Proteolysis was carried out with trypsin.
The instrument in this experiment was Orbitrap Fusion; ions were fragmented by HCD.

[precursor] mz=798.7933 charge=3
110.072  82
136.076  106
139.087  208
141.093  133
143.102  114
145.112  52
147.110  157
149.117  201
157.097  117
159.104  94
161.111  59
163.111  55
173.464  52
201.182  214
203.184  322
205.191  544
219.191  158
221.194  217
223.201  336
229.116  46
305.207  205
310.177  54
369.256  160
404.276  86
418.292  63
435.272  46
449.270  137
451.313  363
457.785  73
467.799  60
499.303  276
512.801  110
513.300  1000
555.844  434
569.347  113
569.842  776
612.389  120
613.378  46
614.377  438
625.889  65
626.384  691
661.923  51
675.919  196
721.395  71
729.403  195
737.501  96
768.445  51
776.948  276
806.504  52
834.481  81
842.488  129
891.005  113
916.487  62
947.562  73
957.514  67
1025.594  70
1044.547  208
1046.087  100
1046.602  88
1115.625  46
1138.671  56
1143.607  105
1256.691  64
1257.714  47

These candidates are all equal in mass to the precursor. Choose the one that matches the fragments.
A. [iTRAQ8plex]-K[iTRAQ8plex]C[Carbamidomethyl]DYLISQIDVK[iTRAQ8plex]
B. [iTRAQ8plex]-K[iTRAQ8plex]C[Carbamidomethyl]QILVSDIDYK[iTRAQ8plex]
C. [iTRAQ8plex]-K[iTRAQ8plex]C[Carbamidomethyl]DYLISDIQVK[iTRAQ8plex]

Final answer: B, [iTRAQ8plex]-K[iTRAQ8plex]C[Carbamidomethyl]QILVSDIDYK[iTRAQ8plex].

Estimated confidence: very high
Peak annotations: imm(Y) 136.076; DI internal 229.116; b1^2 369.256; b2^2 449.270; y1 451.313; b3^2 513.300; b4^2 569.842; y2 614.377; b5^2 626.384; b6^2 675.919; y3 729.403; b1 737.501; b8-17^2 768.445; b8^2 776.948; y4 842.488; b10^2 891.005; y5 957.514; b3 1025.594; y6 1044.547; b4 1138.671; y7 1143.607; y8 1256.691